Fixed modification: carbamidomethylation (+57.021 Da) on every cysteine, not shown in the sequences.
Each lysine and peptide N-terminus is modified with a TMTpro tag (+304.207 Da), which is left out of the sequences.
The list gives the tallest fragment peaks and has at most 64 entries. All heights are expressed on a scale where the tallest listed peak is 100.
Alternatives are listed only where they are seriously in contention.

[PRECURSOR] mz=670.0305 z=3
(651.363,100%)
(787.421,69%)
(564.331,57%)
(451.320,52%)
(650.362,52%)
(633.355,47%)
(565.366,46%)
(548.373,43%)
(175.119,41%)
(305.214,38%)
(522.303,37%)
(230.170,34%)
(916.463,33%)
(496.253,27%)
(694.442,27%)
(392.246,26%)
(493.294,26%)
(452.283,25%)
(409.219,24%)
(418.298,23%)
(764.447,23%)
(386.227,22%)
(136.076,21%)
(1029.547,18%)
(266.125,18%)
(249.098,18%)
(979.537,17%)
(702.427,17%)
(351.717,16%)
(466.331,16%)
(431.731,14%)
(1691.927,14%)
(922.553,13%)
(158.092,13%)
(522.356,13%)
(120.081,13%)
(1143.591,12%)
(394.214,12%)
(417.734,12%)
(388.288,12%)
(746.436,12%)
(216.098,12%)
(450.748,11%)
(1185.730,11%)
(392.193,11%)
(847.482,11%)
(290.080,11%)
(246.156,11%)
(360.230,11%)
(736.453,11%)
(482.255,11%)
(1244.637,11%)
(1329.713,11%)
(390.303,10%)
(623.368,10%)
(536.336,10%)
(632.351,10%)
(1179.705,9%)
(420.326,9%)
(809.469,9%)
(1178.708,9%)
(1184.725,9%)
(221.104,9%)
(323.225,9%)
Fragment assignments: {"136.076": "imm(Y)", "158.092": "y_1-NH3+", "175.119": "y_1+", "216.098": "int(TN)", "246.156": "y_2+", "266.125": "int(HQ)", "305.214": "tag ion", "392.193": "y_3-NH3+", "392.246": "b_1+", "394.214": "y_6++", "409.219": "y_3+", "482.255": "y_12+++", "493.294": "b_2+", "522.303": "y_4+", "536.336": "a_3+", "564.331": "b_3+", "623.368": "a_4+", "633.355": "b_4-H2O+", "650.362": "y_5+", "651.363": "b_4+", "736.453": "a_5+", "746.436": "b_5-H2O+", "764.447": "b_5+", "787.421": "y_6+", "847.482": "b_6-H2O+", "916.463": "y_7+", "979.537": "b_7+", "1029.547": "y_8+", "1143.591": "y_9+", "1244.637": "y_10+"}
Peptide: STASLTNLEHQIYAR
How sure: 0.99
Formula: C81[13C]7H143N23[15N]2O28 | Monoisotopic mass: 2007.0710 Da | Precursor mass error: -0.7 ppm | Intensity explained: 57% | Cleavages seen: 14 of 14 | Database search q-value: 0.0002 | Source protein: Vacuolar protein sorting 13 homolog D (Vps13d, A0A8I6GHP9) | Location: 2862-2876 | Species: Rattus norvegicus | Measured neutral mass: 2007.070 Da | Residues the ladder does not order: none

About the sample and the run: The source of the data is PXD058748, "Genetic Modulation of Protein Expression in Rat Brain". The sample under study is from Rattus norvegicus. Recorded for this sample: material: whole brain. Peptides were produced with trypsin as the protease. Instrument: Orbitrap Fusion (fragmentation by HCD).